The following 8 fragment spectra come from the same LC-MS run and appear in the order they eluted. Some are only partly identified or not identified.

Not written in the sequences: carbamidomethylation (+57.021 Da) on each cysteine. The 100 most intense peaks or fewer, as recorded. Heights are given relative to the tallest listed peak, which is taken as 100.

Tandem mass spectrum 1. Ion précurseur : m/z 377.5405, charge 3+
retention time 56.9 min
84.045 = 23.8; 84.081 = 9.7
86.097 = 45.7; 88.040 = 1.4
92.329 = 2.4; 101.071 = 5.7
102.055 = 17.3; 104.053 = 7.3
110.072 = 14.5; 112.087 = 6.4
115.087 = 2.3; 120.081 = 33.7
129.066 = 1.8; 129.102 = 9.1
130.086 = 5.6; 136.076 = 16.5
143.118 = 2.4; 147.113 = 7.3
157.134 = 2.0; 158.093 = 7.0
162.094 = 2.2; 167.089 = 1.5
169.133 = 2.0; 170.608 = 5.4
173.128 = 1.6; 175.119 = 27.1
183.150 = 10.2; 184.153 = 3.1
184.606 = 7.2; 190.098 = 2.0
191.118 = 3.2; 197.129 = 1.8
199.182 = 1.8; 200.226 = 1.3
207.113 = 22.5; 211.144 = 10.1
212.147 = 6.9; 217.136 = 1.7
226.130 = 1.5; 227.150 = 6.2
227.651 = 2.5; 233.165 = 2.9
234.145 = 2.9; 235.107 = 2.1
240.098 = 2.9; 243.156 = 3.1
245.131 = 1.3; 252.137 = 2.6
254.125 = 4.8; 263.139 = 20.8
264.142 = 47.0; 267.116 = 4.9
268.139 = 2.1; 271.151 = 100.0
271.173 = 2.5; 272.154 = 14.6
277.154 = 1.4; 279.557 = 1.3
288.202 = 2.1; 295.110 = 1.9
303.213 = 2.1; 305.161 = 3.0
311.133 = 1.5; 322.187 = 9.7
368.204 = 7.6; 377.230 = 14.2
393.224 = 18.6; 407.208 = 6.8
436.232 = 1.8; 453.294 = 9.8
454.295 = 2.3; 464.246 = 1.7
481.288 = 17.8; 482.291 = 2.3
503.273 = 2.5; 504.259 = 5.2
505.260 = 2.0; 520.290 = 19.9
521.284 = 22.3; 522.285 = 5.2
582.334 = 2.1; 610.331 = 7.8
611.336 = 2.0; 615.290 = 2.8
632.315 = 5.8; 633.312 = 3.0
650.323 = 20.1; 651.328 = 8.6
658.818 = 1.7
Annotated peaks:
- 84.05: immonium E-H2O
- 86.10: immonium L/I
- 101.07: immonium Q
- 102.06: immonium E
- 112.09: immonium R-NH3
- 120.08: immonium F
- 158.09: y1-NH3
- 175.12: y1
- 183.15: internal PL-CO
- 184.15: internal PL-CO iso1
- 184.61: b3++
- 211.14: internal PL
- 243.16: a2
- 254.13: b2-NH3
- 271.15: b2
- 272.15: b2 iso1
- 305.16: y2-NH3
- 322.19: y2
- 368.20: b3
- 393.22: y3
- 453.29: a4
- 454.30: a4 iso1
- 481.29: b4
- 482.29: b4 iso1
- 503.27: y4-H2O
- 504.26: y4-NH3
- 505.26: y4-NH3 iso1
- 521.28: y4
- 522.29: y4 iso1
- 582.33: a5
- 610.33: b5
- 611.34: b5 iso1
- 632.32: y5-H2O
- 650.32: y5
- 651.33: y5 iso1
Top candidate: RNPLEQAFR - 0.99
Precursor mass error: +0.4 ppm
From protein: Fatty acyl-CoA reductase 1 (Far1, Q922J9)
Species: Mus musculus

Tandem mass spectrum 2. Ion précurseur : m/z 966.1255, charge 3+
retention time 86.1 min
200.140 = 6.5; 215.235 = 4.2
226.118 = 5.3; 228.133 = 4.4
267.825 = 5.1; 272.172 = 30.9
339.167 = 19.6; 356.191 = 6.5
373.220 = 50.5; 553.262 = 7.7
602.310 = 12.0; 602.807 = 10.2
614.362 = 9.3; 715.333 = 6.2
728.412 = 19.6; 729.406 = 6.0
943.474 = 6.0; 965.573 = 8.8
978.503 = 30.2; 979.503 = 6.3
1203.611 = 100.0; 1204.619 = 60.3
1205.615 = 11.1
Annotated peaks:
- 200.14: a2
- 226.12: internal QP
- 228.13: b2
- 272.17: y2
- 339.17: b3-NH3
- 356.19: b3
- 373.22: y3
- 553.26: b5-NH3
- 602.31: y11++
- 602.81: y11++ iso1
- 614.36: y6
- 728.41: y7
- 978.50: y9
- 979.50: y9 iso1
- 1203.61: y11
- 1204.62: y11 iso1
- 1205.62: y11 iso2
Top candidate: QVQVDYIDTQTCNQPQSYNGAITPR - 0.90
Precursor mass error: +3.1 ppm
From protein: Transmembrane protease serine 11E (Tmprss11e, Q5S248)
Species: Mus musculus

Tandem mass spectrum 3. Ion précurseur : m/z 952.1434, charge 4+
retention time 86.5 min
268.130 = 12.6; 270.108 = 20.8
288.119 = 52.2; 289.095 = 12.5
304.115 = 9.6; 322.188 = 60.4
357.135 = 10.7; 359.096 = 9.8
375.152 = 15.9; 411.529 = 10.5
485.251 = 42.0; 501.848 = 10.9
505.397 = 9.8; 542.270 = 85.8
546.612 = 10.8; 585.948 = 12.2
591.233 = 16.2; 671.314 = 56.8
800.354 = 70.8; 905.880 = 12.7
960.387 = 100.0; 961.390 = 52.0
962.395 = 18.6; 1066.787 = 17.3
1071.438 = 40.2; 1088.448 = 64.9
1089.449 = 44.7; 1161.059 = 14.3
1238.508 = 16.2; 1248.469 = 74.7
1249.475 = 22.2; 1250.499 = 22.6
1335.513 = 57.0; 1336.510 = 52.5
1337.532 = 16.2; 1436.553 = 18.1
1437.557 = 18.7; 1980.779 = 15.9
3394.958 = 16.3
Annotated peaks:
- 270.11: b3-H2O
- 288.12: b3
- 289.10: internal CQ
- 304.12: internal SES
- 322.19: y2
- 357.14: b4-H2O
- 375.15: b4
- 485.25: y3
- 542.27: y4
- 591.23: b6
- 671.31: y5
- 800.35: y6
- 960.39: y7
- 961.39: y7 iso1
- 962.40: y7 iso2
- 1088.45: y8
- 1089.45: y8 iso1
- 1248.47: y9
- 1249.48: y9 iso1
- 1335.51: y10
- 1336.51: y10 iso1
- 1436.55: y11
- 1437.56: y11 iso1
Top candidate: SEASESPCLECPEHTLPSTEGATSCQCEEGYFR - 0.90
Precursor mass error: +4.2 ppm
From protein: Ephrin type-A receptor 2 (Epha2, Q03145)
Species: Mus musculus

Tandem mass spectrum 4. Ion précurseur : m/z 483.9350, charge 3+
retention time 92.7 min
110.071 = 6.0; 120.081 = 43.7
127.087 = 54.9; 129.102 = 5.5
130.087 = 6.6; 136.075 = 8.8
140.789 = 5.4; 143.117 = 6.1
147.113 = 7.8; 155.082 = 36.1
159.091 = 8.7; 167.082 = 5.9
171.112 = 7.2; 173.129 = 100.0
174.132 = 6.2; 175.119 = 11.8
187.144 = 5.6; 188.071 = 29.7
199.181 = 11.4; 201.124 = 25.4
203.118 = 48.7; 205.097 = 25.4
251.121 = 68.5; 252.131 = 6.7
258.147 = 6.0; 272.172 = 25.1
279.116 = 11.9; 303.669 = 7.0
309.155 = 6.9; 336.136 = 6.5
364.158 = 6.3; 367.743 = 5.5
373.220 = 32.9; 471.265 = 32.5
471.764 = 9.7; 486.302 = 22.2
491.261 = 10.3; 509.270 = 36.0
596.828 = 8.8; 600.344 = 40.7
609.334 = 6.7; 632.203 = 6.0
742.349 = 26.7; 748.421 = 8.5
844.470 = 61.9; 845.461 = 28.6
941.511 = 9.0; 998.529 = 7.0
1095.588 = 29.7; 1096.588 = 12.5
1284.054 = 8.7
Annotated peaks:
- 120.08: immonium F
- 127.09: internal GP-CO
- 143.12: internal LG-CO
- 155.08: internal GP
- 171.11: internal LG
- 173.13: a2
- 174.13: a2 iso1
- 175.12: y1
- 201.12: b2
- 258.15: b3
- 272.17: y2
- 309.16: internal GPPG
- 373.22: y3
- 471.27: y8++
- 471.76: y8++ iso1
- 486.30: y4
- 491.26: b6-H2O
- 509.27: b6
- 596.83: y11++
- 600.34: y5
- 844.47: y7
- 941.51: y8
- 998.53: y9
- 1095.59: y10
- 1096.59: y10 iso1
Top candidate: SLGPPGPPFNITPR - 0.99
Precursor mass error: +3.8 ppm
From protein: Myoferlin (Myof, Q69ZN7)
Species: Mus musculus

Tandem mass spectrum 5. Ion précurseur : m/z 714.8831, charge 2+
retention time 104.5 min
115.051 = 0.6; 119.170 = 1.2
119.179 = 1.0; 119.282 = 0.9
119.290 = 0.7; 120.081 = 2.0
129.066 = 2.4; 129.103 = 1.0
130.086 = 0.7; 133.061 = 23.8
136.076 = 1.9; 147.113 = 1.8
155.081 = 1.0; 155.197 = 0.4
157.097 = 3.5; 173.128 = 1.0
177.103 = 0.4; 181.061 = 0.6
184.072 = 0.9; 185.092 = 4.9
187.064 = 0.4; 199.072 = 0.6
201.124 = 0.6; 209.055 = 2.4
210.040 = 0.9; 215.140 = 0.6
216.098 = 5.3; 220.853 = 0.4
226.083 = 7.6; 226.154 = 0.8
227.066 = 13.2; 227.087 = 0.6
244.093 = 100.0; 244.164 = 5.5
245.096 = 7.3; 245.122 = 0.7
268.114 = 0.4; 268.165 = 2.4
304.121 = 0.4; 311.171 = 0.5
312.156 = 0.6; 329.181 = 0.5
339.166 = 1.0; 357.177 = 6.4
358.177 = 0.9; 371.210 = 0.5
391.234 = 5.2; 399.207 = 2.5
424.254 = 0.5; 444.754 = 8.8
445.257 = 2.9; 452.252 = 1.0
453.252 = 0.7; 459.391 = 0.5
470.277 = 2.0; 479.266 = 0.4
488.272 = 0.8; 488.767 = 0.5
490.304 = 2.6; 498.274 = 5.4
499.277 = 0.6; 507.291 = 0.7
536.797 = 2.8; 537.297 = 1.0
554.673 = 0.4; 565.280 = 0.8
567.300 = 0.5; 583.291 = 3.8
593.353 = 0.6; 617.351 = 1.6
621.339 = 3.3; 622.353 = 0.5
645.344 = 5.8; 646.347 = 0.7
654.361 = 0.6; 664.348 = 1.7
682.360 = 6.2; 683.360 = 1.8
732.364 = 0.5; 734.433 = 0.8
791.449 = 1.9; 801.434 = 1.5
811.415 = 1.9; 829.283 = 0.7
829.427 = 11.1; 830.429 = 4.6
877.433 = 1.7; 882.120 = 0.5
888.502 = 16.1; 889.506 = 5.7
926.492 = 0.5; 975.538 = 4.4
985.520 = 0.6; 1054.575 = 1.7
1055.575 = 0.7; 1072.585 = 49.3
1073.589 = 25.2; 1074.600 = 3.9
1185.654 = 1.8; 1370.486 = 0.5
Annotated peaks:
- 120.08: immonium F
- 129.10: y1-H2O
- 130.09: y1-NH3
- 147.11: y1
- 155.08: internal PG
- 157.10: internal PS-CO
- 185.09: internal PS
- 216.10: a2
- 226.08: b2-H2O
- 226.15: y2-H2O
- 227.07: b2-NH3
- 227.09: b2-H2O iso1
- 244.09: b2
- 244.16: y2
- 245.10: b2 iso1
- 268.17: internal PGL
- 329.18: a3
- 339.17: b3-H2O
- 357.18: b3
- 358.18: b3 iso1
- 391.23: y3
- 399.21: internal PGLM
- 444.75: y8++
- 445.26: y8++ iso1
- 452.25: internal PSPGL
- 479.27: y9-H2O++
- 488.27: y9++
- 490.30: y4
- 498.27: internal PGLMV
- 499.28: internal PGLMV iso1
- 536.80: y10++
- 537.30: y10++ iso1
- 583.29: internal PSPGLM
- 621.34: y5
- 645.34: internal PGLMVF
- 646.35: internal PGLMVF iso1
- 734.43: y6
- 791.45: y7
- 888.50: y8
- 889.51: y8 iso1
- 975.54: y9
- 1054.58: y10-H2O
- 1055.58: y10-H2O iso1
- 1072.59: y10
- 1073.59: y10 iso1
- 1074.60: y10 iso2
Top candidate: DQIPSPGLMVFPK - 0.90
Precursor mass error: +2.4 ppm

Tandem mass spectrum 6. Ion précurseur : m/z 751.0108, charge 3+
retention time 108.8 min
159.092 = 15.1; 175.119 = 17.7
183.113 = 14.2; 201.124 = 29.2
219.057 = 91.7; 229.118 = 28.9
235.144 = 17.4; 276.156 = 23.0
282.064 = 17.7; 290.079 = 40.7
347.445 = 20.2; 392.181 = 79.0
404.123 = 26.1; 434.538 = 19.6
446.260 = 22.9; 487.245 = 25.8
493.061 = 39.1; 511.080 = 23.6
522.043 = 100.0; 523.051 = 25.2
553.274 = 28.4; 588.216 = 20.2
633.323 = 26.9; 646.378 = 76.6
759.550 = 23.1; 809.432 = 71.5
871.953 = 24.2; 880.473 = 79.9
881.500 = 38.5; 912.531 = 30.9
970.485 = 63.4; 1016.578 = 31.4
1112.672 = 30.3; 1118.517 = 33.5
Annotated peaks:
- 201.12: a2
- 229.12: b2
- 276.16: y2
- 392.18: b3
- 404.12: internal CNE
- 446.26: y4
- 646.38: y6
- 809.43: y7
- 880.47: y8
Top candidate: LDYVSMMCNEQAYSIAVEK - 0.90
Precursor mass error: +4.4 ppm
From protein: NADH dehydrogenase [ubiquinone] iron-sulfur protein 2, mitochondrial (Ndufs2, Q91WD5)
Species: Mus musculus

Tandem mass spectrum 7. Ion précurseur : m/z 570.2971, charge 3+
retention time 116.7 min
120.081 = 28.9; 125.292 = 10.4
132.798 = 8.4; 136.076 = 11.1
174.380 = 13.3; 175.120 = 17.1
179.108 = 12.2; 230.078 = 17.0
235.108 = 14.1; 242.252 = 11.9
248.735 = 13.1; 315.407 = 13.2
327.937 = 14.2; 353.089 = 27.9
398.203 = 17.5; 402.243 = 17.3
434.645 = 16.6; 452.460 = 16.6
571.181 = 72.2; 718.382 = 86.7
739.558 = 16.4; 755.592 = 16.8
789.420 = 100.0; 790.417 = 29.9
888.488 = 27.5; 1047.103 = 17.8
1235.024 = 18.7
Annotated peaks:
- 120.08: immonium F
- 175.12: y1
- 230.08: b3
- 235.11: internal SF
- 402.24: y3
- 718.38: y6
- 789.42: y7
- 790.42: y7 iso1
- 888.49: y8
Top candidate: GGDLMSFLVASQTVQR - 0.90
Precursor mass error: +4.7 ppm
From protein: Mitochondrial potassium channel ATP-binding subunit (Abcb8, Q9CXJ4)
Species: Mus musculus

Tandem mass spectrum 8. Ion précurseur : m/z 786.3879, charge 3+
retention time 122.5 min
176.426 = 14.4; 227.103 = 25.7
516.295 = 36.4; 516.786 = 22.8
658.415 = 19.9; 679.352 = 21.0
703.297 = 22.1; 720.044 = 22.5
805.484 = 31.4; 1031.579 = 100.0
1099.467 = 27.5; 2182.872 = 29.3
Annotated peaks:
- 227.10: internal PE
- 516.30: y9++
- 658.42: y6
- 703.30: b7-H2O
- 805.48: y7
- 1031.58: y9
Top candidate: TTSSETNTFLEDPEFADIVLK - 0.60

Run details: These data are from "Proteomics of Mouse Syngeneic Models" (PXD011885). Derived from Mus musculus. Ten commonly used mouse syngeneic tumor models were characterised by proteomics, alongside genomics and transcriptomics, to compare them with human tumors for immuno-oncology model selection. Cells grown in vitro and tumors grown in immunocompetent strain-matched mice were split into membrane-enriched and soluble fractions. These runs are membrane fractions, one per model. Protease for the digest: trypsin. Mass spectrometer Q Exactive, fragmentation HCD.